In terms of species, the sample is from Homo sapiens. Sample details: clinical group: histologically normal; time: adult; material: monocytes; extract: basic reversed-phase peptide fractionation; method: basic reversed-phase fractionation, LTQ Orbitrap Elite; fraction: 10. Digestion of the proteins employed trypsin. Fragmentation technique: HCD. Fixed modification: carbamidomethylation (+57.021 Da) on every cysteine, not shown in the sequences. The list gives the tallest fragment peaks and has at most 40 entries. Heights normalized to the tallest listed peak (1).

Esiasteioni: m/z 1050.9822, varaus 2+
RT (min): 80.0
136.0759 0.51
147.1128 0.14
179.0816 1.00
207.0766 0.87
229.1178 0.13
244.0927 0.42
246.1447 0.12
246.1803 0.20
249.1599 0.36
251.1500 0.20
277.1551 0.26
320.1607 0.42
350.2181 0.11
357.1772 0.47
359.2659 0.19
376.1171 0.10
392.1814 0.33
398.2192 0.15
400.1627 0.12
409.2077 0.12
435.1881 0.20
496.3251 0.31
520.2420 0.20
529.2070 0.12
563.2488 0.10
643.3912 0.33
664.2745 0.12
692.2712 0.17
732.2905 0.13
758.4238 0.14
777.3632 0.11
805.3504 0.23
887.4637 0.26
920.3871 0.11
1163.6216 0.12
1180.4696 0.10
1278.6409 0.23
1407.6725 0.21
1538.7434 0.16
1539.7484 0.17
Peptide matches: {"[+43.0058]-YLDQMEDLYEDFHIVK": 0.99}
PTMs: carbamylation on the N-terminus
Theoretical neutral mass: 2099.9510 Da
Precursor mass error: -0.6 ppm
Explained intensity: 82%
Bonds covered: 14 of 15
Protein's organism: Homo sapiens
Measured neutral mass: 2099.950 Da
Marked peaks: y1 147.11 | y2 246.18 | y3 359.27 | y4 496.33 | y5 643.39 | y6 758.42 | y7 887.46 | y9 1163.62 | y10 1278.64 | y11 1407.67 | b1 207.08 | b2 320.16 | b3 435.19 | b4 563.25 | a1 179.08 | int. LD 229.12 | int. DQ 244.09 | int. LY-CO 249.16 | int. HI 251.15 | int. LY 277.16 | int. HIV 350.22 | int. LDQ 357.18 | int. MED 376.12 | int. DLY 392.18 | int. FHI 398.22 | int. DFH 400.16 | int. EDFH 529.21 | imm(Y) 136.08